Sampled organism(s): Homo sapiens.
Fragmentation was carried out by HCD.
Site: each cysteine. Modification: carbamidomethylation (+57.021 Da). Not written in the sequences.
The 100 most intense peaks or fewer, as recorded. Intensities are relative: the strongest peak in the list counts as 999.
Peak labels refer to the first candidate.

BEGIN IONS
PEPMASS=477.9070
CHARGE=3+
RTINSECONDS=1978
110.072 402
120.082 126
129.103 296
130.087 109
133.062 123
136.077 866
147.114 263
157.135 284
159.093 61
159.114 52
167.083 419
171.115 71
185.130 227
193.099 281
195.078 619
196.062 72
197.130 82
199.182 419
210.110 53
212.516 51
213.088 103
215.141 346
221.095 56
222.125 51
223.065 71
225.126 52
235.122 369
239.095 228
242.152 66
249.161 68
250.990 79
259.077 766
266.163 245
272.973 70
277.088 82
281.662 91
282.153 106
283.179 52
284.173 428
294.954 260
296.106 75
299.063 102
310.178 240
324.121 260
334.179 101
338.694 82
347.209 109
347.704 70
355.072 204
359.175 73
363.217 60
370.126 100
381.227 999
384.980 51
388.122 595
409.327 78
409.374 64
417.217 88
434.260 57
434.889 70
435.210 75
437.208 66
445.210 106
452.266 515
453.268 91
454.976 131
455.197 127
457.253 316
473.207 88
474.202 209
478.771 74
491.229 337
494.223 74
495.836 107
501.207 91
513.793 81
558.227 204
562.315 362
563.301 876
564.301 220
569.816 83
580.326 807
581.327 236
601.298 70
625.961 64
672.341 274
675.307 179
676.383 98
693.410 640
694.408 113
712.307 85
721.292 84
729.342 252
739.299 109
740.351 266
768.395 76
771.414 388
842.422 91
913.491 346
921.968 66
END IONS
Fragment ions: 381.227 = y3, 563.301 = y5-NH3, 136.077 = Imm-Y, 580.326 = y5, 259.077 = b2-H2O, 693.410 = y6, 388.122 = b3-H2O, 452.266 = y4, 284.173 = y2, 110.072 = Imm-H, 235.122 = internal PH, 913.491 = y8, 457.253 = y8^2+, 129.103 = y1-H2O, 193.099 = internal GY-CO, 147.114 = y1, 266.163 = y2-H2O, 581.327 = y5 isotope, 564.301 = y5-NH3 isotope, 558.227 = b5-H2O, 675.307 = b6-CH4SO, 694.408 = y6 isotope, 130.087 = y1-NH3, 347.209 = y6^2+, 739.299 = b6, 282.153 = y5-NH3^2+, 213.088 = b2-CH4SO, 334.179 = internal IGY, 676.383 = y6-NH3, 453.268 = y4 isotope, 501.207 = b4-H2O, 721.292 = b6-H2O, 338.694 = y6-NH3^2+, 277.088 = b2, 513.793 = y9^2+, 171.115 = internal IG, 434.889 = y11^3+, 242.152 = internal IQ, 363.217 = y3-H2O, 221.095 = internal GY
Candidate: EM(ox)EIGYIQAPHK
Chance of being right: 0.99
Modifications: oxidation on M2 | Molecular formula: C63H98N16O20S | Calculated mass: 1430.6864 Da | Precursor mass error: +8.9 ppm | Cleavages seen: 10 of 11 | Order not fixed by the main ion series: G5-Y6